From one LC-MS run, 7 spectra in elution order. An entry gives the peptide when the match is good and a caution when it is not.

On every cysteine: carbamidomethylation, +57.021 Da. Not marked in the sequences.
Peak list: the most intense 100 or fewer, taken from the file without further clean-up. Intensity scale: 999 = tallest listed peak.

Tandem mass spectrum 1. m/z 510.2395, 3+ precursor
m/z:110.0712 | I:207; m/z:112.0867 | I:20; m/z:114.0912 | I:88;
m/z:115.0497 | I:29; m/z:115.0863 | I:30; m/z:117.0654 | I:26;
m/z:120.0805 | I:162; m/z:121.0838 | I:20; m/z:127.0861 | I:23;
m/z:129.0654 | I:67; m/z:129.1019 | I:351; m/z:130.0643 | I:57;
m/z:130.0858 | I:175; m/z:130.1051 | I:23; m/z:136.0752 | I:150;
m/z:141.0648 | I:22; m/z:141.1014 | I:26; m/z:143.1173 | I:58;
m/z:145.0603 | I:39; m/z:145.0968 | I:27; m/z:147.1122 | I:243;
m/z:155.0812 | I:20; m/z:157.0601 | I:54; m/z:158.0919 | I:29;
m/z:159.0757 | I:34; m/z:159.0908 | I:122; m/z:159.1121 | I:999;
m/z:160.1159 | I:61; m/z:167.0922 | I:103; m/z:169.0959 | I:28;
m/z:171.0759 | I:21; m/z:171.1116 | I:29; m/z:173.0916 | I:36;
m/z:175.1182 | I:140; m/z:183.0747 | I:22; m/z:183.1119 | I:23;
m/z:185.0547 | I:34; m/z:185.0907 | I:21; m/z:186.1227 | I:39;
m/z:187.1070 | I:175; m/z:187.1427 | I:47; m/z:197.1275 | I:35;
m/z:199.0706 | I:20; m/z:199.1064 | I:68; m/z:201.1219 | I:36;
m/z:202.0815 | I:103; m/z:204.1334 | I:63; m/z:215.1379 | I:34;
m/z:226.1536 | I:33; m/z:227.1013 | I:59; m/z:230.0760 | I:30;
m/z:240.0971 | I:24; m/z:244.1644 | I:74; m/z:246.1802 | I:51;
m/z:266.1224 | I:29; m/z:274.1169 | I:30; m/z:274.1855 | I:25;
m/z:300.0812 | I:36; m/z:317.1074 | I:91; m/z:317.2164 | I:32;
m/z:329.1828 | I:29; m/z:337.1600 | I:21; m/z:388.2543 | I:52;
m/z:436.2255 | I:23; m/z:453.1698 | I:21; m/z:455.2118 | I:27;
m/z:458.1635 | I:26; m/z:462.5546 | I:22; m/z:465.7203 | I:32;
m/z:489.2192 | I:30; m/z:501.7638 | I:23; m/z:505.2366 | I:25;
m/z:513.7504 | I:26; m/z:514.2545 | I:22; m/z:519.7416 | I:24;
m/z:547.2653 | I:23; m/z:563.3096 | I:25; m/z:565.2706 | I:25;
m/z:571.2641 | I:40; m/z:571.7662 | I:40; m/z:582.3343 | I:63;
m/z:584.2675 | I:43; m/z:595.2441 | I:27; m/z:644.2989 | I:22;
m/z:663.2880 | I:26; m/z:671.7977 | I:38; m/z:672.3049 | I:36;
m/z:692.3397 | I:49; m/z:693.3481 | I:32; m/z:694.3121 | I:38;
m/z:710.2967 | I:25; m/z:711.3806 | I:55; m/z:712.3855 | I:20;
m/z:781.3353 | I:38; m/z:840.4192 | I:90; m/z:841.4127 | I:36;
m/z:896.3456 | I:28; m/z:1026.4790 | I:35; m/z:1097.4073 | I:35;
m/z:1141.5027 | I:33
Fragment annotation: 147.1122 (y1), 204.1334 (y2), 692.3397 (y6), 465.7203 (y8^2+), 644.2989 (y11^2+), 145.0603 (b2), 663.2880 (b12^2+), 129.1019 (y1-H2O), 130.0858 (y1-NH3), 186.1227 (y2-H2O), 187.1070 (y2-NH3), 571.2641 (y10-NH3^2+), 117.0654 (a2), 455.2118 (int. PELD), 110.0712 (imm(H)), 159.0908 (imm(W)), 130.1051 (y1-H2O 13C), 571.7662 (y10-NH3^2+ 13C), 693.3481 (y6 13C)
Putative peptide: GSPELDTHSSWQGK
Estimated probability: 0.90
Alternative assignments: none
Intensity explained: 28%
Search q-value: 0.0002
From protein: Uncharacterized protein (PHATR_44192, B5Y5M8)

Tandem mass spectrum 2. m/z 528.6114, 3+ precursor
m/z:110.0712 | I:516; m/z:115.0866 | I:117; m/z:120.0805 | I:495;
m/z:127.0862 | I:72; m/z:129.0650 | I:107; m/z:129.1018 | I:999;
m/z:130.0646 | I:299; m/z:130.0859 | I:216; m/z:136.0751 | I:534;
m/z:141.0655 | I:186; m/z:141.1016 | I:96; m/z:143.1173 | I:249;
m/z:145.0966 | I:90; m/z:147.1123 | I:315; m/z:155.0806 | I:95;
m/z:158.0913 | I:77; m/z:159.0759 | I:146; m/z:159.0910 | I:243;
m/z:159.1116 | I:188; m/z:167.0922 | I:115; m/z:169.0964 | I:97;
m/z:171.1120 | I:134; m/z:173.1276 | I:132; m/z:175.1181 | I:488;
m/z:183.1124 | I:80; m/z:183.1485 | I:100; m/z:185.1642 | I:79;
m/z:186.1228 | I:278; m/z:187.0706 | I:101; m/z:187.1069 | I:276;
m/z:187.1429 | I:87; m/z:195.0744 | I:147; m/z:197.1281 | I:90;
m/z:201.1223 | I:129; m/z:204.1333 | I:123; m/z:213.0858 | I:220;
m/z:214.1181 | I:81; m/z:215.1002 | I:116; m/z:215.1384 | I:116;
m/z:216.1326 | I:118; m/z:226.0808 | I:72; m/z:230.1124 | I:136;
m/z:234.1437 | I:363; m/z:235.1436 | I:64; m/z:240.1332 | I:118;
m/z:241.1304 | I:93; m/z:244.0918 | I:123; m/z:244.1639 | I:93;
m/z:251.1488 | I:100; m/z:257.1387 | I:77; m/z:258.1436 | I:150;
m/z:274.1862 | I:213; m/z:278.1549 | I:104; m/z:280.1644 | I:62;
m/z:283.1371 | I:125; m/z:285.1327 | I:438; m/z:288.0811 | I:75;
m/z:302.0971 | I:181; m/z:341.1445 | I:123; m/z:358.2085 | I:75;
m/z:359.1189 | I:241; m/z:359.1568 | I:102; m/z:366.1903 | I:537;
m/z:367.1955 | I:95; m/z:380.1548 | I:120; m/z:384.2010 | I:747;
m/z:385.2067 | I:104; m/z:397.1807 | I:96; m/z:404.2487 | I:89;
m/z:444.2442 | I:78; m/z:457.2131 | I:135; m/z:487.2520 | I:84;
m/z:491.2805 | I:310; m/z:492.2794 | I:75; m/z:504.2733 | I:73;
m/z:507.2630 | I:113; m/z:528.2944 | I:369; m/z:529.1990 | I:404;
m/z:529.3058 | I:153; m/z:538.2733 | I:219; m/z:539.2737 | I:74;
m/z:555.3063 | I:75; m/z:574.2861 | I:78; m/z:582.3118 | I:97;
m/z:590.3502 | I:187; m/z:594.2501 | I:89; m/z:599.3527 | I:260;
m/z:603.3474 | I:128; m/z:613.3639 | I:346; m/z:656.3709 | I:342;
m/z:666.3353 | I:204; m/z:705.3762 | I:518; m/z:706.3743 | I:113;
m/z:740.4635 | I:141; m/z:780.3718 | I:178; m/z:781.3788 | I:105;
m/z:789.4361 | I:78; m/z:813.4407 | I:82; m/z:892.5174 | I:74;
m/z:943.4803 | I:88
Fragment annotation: 147.1123 (y1), 234.1437 (y2), 404.2487 (y4), 491.2805 (y5), 590.3502 (y6), 705.3762 (y7), 285.1327 (b2), 384.2010 (b3), 241.1304 (b4^2+), 538.2733 (b5), 666.3353 (b6), 780.3718 (b7), 129.1018 (y1-H2O), 130.0859 (y1-NH3), 216.1326 (y2-H2O), 366.1903 (b3-H2O), 257.1387 (a2), 240.1332 (int. SGI-H2O), 258.1436 (int. SGI), 283.1371 (int. PGQ), 359.1568 (int. DVSG), 397.1807 (int. PGQN), 110.0712 (imm(H)), 120.0805 (imm(F)), 367.1955 (b3-H2O 13C), 385.2067 (b3 13C), 492.2794 (y5 13C), 539.2737 (b5 13C), 706.3743 (y7 13C), 781.3788 (b7 13C)
Putative peptide: HFVPGQNVDVSGISK
Estimated probability: 0.99
Alternative assignments: none
Intensity explained: 42%
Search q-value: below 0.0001
From protein: Large ribosomal subunit protein uL3m (PTTT1_LOCUS45416, A0A8J9SEJ7)

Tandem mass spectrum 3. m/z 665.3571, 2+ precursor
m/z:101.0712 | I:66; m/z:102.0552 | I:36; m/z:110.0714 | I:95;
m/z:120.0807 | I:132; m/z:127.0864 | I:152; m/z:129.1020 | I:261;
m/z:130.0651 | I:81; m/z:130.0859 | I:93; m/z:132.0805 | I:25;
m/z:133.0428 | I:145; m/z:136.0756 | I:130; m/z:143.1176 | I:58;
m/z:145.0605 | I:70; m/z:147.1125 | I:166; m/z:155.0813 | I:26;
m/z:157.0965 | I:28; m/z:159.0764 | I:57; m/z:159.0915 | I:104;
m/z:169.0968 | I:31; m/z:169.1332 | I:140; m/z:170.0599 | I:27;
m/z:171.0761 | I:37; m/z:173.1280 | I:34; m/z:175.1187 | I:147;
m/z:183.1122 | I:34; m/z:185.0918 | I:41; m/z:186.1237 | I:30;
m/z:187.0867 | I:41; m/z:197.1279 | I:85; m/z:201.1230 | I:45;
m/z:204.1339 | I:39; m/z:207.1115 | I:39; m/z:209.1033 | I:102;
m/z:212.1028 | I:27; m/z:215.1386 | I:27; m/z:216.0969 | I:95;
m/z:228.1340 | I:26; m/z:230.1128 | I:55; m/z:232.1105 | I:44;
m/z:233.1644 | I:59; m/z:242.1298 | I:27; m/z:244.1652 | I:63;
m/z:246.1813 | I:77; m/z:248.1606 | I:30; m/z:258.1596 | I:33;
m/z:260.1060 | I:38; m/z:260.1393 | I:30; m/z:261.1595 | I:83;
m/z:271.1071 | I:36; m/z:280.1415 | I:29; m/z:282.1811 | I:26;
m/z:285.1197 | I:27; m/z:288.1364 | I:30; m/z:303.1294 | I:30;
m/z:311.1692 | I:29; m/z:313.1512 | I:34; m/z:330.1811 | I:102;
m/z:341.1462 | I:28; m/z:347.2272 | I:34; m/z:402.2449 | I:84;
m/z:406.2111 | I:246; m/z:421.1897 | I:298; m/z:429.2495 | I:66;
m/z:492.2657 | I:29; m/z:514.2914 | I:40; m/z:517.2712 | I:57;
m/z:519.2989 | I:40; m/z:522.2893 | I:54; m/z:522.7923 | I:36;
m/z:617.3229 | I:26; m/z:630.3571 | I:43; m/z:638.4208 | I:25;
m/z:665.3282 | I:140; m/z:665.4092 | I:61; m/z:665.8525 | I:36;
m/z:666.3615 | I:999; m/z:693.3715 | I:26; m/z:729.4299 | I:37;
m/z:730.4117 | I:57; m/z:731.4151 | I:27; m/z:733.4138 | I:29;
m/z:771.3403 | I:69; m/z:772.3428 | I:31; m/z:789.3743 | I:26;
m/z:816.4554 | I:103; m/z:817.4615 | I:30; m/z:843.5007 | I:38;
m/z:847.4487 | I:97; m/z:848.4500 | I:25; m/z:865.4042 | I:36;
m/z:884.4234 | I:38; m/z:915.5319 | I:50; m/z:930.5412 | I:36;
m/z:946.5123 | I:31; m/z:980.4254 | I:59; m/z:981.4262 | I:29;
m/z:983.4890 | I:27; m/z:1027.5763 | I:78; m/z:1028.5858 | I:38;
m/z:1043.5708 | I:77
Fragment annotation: 147.1125 (y1), 617.3229 (y6), 730.4117 (y7), 843.5007 (y8), 1027.5763 (y10), 514.2914 (y10^2+), 145.0605 (b2), 216.0969 (b3), 303.1294 (b4), 129.1020 (y1-H2O), 130.0859 (y1-NH3), 285.1197 (b4-H2O), 102.0552 (imm(E)), 731.4151 (y7 13C), 1028.5858 (y10 13C)
Putative peptide: SGASPSILNGGLEK
Estimated probability: 0.90
Alternative assignments: none
Intensity explained: 15%
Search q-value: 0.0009
From protein: Protein fucoxanthin chlorophyll a/c protein (Lhcr8, B7FQS0)

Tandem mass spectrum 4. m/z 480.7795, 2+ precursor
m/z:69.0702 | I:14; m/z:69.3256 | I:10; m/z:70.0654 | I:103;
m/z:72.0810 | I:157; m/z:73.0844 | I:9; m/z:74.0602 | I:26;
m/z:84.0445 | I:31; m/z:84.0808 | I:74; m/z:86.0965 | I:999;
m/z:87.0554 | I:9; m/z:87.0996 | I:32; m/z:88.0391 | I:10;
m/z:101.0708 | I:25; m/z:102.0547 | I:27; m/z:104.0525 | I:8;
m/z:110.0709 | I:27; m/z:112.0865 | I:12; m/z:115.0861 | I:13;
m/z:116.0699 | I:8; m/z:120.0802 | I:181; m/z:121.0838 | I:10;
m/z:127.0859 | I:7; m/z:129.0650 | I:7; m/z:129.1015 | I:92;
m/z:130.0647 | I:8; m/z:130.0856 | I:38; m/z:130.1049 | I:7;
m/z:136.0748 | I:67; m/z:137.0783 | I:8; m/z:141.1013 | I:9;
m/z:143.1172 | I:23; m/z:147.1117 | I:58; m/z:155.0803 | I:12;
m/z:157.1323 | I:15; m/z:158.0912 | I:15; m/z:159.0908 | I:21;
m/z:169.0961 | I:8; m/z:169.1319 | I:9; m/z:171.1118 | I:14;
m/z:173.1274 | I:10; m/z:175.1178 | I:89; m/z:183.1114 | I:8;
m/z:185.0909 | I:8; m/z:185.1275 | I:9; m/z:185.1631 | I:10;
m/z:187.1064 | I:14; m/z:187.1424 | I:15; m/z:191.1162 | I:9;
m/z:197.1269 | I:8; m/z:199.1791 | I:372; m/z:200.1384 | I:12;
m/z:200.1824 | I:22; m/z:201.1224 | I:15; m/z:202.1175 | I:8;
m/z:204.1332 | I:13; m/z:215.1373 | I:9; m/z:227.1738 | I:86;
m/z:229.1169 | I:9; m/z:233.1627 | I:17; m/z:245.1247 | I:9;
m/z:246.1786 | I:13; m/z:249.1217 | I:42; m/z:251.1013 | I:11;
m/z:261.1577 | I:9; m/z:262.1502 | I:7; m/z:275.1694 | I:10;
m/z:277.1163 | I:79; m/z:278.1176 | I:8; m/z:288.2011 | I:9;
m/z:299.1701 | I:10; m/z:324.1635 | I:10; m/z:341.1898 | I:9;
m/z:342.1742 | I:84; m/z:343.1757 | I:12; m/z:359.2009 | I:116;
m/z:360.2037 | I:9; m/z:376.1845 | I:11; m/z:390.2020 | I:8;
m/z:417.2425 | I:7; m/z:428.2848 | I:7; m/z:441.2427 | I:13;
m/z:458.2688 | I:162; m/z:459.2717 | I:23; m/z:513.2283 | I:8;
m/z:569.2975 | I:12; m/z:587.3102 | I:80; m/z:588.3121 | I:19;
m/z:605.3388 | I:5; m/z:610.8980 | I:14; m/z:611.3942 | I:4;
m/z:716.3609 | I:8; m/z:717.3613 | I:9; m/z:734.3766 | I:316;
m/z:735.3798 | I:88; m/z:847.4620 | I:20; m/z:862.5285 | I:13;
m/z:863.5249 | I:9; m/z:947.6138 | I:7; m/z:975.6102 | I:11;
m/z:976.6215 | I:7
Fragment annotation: 175.1178 (y1), 262.1502 (y2), 359.2009 (y3), 458.2688 (y4), 587.3102 (y5), 734.3766 (y6), 847.4620 (y7), 227.1738 (b2), 158.0912 (y1-NH3), 245.1247 (y2-NH3), 341.1898 (y3-H2O), 342.1742 (y3-NH3), 441.2427 (y4-NH3), 569.2975 (y5-H2O), 716.3609 (y6-H2O), 199.1791 (a2), 169.1319 (int. VP-CO), 185.0909 (int. PS), 197.1269 (int. VP), 201.1224 (int. EV-CO), 229.1169 (int. EV), 233.1627 (int. IF-CO), 249.1217 (int. FE-CO), 261.1577 (int. IF), 277.1163 (int. FE), 376.1845 (int. FEV), 390.2020 (int. IFE), 70.0654 (imm(P)), 72.0810 (imm(V)), 84.0445 (imm(E-H2O)), 86.0965 (imm(L/I)), 102.0547 (imm(E)), 112.0865 (imm(R-NH3)), 120.0802 (imm(F)), 73.0844 (imm(V) 13C), 87.0996 (imm(L/I) 13C), 121.0838 (imm(F) 13C), 200.1824 (a2 13C), 278.1176 (int. FE 13C), 343.1757 (y3-NH3 13C), 360.2037 (y3 13C), 459.2717 (y4 13C), 588.3121 (y5 13C), 735.3798 (y6 13C)
Putative peptide: LIFEVPSR
Estimated probability: 0.99
Alternative assignments: none
Intensity explained: 79%
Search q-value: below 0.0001
From protein: Tr-type G domain-containing protein (PTTT1_LOCUS16982, A0A8J9S732)

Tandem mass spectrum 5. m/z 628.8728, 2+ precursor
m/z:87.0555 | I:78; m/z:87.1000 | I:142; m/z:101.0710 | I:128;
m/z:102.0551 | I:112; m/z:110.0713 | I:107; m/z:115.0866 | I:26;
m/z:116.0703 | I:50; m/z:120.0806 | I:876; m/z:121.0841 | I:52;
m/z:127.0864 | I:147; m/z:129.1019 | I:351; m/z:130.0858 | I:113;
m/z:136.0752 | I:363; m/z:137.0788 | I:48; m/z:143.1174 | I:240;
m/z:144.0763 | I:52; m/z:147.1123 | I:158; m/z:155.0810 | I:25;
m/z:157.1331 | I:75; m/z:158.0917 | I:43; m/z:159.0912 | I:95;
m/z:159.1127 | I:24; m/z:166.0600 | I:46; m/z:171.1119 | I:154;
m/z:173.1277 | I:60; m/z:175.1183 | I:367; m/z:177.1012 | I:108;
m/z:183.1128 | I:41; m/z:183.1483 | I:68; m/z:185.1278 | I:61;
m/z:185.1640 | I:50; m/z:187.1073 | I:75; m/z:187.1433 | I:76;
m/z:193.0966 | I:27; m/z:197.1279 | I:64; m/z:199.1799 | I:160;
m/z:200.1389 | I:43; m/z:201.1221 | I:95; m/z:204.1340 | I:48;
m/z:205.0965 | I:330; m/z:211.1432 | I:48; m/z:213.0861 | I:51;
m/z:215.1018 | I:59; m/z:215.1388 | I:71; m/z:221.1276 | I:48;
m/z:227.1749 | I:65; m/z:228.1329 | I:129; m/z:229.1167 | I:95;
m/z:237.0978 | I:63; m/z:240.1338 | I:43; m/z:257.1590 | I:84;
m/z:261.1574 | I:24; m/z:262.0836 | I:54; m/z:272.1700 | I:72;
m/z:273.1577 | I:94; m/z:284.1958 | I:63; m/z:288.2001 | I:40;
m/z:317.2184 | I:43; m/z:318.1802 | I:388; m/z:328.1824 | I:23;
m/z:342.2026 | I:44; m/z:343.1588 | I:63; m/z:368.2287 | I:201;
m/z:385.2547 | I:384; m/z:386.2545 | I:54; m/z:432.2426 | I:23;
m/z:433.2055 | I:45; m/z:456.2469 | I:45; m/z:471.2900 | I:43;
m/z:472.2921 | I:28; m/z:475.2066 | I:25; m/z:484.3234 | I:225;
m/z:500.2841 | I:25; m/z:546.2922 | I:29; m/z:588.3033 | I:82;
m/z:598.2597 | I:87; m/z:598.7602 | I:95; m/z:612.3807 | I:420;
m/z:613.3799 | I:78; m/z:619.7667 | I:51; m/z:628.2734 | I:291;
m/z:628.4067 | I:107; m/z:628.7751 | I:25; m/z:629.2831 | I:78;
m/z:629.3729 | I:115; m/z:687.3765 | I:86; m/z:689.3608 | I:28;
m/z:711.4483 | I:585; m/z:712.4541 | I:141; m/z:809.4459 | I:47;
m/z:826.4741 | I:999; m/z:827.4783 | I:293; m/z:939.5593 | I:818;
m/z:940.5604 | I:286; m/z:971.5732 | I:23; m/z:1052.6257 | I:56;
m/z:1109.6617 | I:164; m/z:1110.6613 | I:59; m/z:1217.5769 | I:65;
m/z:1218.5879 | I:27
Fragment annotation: 175.1183 (y1), 288.2001 (y2), 385.2547 (y3), 484.3234 (y4), 612.3807 (y5), 711.4483 (y6), 826.4741 (y7), 939.5593 (y8), 1109.6617 (y10), 205.0965 (b2), 318.1802 (b3), 546.2922 (b5), 158.0917 (y1-NH3), 368.2287 (y3-NH3), 809.4459 (y7-NH3), 177.1012 (a2), 143.1174 (int. GI-CO), 171.1119 (int. GI), 183.1483 (int. PL-CO), 187.1073 (int. DV-CO), 197.1279 (int. VP), 199.1799 (int. IL-CO), 200.1389 (int. VQ-CO), 201.1221 (int. LD-CO), 211.1432 (int. PL), 215.1018 (int. DV), 227.1749 (int. IL), 228.1329 (int. VQ), 229.1167 (int. LD), 284.1958 (int. GIL), 342.2026 (int. ILD), 343.1588 (int. DVQ), 456.2469 (int. LDVQ), 101.0710 (imm(Q)), 120.0806 (imm(F)), 121.0841 (imm(F) 13C), 386.2545 (y3 13C), 613.3799 (y5 13C), 712.4541 (y6 13C), 827.4783 (y7 13C), 940.5604 (y8 13C), 1110.6613 (y10 13C)
Putative peptide: FGILDVQVPLR
Estimated probability: 0.99
Alternative assignments: none
Intensity explained: 66%
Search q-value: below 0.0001
From protein: Uncharacterized protein (PTTT1_LOCUS52116, A0A8J9TZC9)

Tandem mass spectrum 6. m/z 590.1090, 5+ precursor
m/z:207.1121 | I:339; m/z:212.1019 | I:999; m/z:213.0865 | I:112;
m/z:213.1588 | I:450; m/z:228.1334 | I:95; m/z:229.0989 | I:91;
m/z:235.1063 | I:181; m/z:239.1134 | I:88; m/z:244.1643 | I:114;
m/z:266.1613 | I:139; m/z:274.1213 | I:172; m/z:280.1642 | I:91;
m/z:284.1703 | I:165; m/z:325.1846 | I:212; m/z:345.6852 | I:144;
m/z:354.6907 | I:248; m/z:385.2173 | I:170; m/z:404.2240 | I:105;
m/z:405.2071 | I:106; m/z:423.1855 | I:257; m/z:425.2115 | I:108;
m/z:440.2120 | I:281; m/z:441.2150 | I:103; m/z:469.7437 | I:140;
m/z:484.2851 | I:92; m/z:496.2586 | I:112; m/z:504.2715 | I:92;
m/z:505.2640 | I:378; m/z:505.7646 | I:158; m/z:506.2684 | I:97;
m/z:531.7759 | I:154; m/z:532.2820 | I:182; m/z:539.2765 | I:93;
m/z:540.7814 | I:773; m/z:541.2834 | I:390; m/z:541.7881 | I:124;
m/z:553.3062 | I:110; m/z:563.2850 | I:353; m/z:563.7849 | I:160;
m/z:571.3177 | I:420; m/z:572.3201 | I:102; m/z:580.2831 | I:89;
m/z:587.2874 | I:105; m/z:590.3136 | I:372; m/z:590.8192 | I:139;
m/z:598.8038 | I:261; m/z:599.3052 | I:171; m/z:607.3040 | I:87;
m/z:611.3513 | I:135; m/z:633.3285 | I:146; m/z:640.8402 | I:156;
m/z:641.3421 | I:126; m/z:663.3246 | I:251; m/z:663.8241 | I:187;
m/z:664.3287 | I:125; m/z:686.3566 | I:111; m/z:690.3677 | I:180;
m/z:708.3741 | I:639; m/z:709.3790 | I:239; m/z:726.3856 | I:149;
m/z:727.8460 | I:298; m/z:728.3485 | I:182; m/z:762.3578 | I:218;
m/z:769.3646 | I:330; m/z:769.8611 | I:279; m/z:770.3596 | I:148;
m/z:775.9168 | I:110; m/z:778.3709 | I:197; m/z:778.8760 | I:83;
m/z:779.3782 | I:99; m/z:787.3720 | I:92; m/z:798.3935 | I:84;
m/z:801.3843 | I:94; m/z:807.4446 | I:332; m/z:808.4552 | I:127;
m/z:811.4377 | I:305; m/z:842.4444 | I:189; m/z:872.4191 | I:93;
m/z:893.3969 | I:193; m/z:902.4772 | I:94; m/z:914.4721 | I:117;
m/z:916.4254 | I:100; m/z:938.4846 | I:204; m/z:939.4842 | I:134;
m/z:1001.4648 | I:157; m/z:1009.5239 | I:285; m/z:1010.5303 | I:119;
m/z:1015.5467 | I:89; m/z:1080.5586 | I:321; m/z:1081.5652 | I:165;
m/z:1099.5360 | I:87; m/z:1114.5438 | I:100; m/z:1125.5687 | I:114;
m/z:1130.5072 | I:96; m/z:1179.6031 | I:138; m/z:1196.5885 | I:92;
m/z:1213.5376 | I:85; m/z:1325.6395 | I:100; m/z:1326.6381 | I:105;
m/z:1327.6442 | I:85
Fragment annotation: 284.1703 (y2), 385.2173 (y3), 484.2851 (y4), 571.3177 (y5), 708.3741 (y6), 354.6907 (y6^2+), 807.4446 (y7), 404.2240 (y7^2+), 938.4846 (y8), 469.7437 (y8^2+), 1009.5239 (y9), 505.2640 (y9^2+), 1080.5586 (y10), 540.7814 (y10^2+), 640.8402 (y12^2+), 213.1588 (b2), 266.1613 (y2-H2O), 553.3062 (y5-H2O), 690.3677 (y6-H2O), 345.6852 (y6-H2O^2+), 496.2586 (y9-H2O^2+), 531.7759 (y10-H2O^2+), 1196.5885 (y22-H2O^2+), 1179.6031 (b22-H2O^2+), 274.1213 (int. AAM), 325.1846 (int. IPN), 425.2115 (int. HSVT), 440.2120 (int. PNLD), 539.2765 (int. PNLDV), 441.2150 (int. PNLD 13C), 505.7646 (y9^2+ 13C), 506.2684 (y9^2+ 13C2), 532.2820 (y10-H2O^2+ 13C), 541.2834 (y10^2+ 13C), 541.7881 (y10^2+ 13C2), 572.3201 (y5 13C), 641.3421 (y12^2+ 13C), 709.3790 (y6 13C), 808.4552 (y7 13C), 939.4842 (y8 13C), 1010.5303 (y9 13C), 1081.5652 (y10 13C)
Putative peptide: VIPNLDVFRPADAEETVAAMVHSVTHK
Estimated probability: 0.90
Alternative assignments: none
Intensity explained: 48%
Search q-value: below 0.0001
From protein: Transketolase (PTTT1_LOCUS46362, A0A8J9SVE5)

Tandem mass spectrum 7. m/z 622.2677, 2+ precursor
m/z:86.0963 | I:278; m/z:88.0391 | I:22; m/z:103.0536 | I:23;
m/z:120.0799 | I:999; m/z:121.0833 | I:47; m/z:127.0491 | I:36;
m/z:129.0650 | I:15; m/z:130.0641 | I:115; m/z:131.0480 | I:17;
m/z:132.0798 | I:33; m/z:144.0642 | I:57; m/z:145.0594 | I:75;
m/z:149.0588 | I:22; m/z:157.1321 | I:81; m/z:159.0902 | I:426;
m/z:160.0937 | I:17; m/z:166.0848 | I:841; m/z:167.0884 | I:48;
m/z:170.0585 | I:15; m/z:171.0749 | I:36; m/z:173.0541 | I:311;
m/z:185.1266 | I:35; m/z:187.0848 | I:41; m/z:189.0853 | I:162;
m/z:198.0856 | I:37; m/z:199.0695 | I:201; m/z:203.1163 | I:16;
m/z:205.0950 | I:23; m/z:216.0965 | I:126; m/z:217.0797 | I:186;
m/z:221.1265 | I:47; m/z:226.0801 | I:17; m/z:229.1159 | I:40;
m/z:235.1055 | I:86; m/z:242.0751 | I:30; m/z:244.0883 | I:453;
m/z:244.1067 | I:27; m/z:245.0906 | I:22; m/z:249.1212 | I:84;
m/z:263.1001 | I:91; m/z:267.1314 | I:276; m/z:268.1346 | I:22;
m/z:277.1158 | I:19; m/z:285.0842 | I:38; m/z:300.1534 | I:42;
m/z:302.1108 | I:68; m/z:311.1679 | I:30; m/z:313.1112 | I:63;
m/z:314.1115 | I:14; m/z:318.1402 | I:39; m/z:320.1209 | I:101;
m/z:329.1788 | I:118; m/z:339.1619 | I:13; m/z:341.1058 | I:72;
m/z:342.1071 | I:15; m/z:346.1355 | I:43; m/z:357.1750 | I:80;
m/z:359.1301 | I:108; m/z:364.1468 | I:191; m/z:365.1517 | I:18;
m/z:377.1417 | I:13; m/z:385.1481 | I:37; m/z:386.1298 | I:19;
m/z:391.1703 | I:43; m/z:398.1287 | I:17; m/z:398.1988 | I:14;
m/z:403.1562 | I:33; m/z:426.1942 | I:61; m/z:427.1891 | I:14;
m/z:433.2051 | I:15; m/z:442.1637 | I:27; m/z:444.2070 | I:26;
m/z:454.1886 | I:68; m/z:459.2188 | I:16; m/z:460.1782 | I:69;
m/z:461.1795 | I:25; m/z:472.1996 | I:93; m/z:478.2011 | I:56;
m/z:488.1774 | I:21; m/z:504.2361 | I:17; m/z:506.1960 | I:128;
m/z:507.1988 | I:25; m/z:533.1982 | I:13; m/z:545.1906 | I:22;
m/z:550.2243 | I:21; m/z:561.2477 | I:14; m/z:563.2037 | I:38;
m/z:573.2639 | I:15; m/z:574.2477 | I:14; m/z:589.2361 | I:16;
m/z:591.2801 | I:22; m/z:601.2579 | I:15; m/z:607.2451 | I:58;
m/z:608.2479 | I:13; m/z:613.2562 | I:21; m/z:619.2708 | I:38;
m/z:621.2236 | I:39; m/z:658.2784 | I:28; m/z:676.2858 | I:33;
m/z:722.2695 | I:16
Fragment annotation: 472.1996 (y3), 244.1067 (b2), 359.1301 (b3), 658.2784 (b6), 613.2562 (p-H2O^2+), 86.0963 (imm(L/I)), 88.0391 (imm(D)), 159.0902 (imm(W)), 160.0937 (imm(W) 13C)
Putative peptide: GWDLGENHCR
Estimated probability: 0.80
Alternative assignments: none

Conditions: The sample is from Phaeodactylum tricornutum. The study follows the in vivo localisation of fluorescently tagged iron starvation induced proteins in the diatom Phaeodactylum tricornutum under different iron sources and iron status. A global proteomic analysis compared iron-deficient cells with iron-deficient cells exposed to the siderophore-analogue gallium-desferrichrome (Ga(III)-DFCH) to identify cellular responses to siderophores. Conditions of this sample: material: cells. The protease here was trypsin. Mass spectrometer: Q Exactive Plus.